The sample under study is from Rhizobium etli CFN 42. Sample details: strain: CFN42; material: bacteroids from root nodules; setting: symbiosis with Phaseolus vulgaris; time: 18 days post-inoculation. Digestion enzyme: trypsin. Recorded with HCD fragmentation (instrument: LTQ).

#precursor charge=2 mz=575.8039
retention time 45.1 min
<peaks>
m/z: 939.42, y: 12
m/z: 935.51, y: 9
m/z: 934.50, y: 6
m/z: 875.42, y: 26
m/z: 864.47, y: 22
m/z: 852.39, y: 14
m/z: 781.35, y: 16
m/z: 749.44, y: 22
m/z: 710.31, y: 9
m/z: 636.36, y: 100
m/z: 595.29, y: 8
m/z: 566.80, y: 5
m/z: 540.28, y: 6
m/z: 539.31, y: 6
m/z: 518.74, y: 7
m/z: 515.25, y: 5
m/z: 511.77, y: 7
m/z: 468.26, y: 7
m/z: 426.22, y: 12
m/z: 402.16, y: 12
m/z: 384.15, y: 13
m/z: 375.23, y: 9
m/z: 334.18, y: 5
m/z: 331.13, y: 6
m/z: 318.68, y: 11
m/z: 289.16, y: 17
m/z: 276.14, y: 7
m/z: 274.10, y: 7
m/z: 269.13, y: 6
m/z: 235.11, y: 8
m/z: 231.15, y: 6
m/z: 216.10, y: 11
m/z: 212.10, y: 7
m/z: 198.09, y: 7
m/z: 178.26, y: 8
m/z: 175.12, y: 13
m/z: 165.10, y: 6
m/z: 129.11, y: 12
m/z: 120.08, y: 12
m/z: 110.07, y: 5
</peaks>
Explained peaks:
mz,ion
110.07,immonium H
175.12,y_1+
198.09,b_3-H2O+
216.10,b_3+
269.13,b_4-H2O+
274.10,int SAD
289.16,y_3+
318.68,y_6++
331.13,int GSAD
375.23,y_7++
384.15,b_5-H2O+
402.16,b_5+
426.22,y_4+
468.26,y_9++
511.77,y_10++
515.25,b_6+
539.31,y_5+
540.28,y_11++
566.80,precursor-H2O++
636.36,y_6+
749.44,y_7+
864.47,y_8+
935.51,y_9+
Candidate peptides:
#1 AGSADLPLHGGR - 0.99
PTMs: none; Calculated mass: 1149.5891 Da; Bond coverage: 10 of 11; Observed mass: 1149.593 Da